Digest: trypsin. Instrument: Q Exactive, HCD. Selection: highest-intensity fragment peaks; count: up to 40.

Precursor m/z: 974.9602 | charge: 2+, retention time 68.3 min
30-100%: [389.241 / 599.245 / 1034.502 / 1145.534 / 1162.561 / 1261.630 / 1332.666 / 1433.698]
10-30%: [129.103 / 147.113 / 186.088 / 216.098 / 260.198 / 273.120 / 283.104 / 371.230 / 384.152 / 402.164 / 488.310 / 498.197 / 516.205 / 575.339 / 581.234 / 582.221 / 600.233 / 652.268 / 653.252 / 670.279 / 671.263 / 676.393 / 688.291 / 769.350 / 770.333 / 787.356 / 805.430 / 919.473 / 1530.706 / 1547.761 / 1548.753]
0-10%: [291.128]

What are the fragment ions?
[(1162.56, "y10"), (1261.63, "y11"), (1332.67, "y12"), (1034.50, "y9"), (1145.53, "y10-NH3"), (599.25, "b6-H2O"), (1433.70, "y13"), (389.24, "y3"), (260.20, "y2"), (273.12, "int(SGQ)"), (676.39, "y6"), (1548.75, "y14 iso1"), (186.09, "int(GQ)"), (575.34, "y5"), (670.28, "b7-H2O"), (371.23, "y3-H2O"), (1547.76, "y14"), (919.47, "y8"), (147.11, "y1"), (216.10, "int(NT)"), (671.26, "b7-NH3"), (770.33, "b8-NH3"), (600.23, "b6-NH3"), (688.29, "b7"), (384.15, "b4-H2O"), (488.31, "y4"), (402.16, "b4"), (498.20, "b5-H2O"), (787.36, "b8"), (769.35, "b8-H2O"), (129.10, "y1-H2O"), (805.43, "y7"), (516.21, "b5")]

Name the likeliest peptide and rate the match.
1. ESGQNTAVQDNETSVELK (secure, 99%)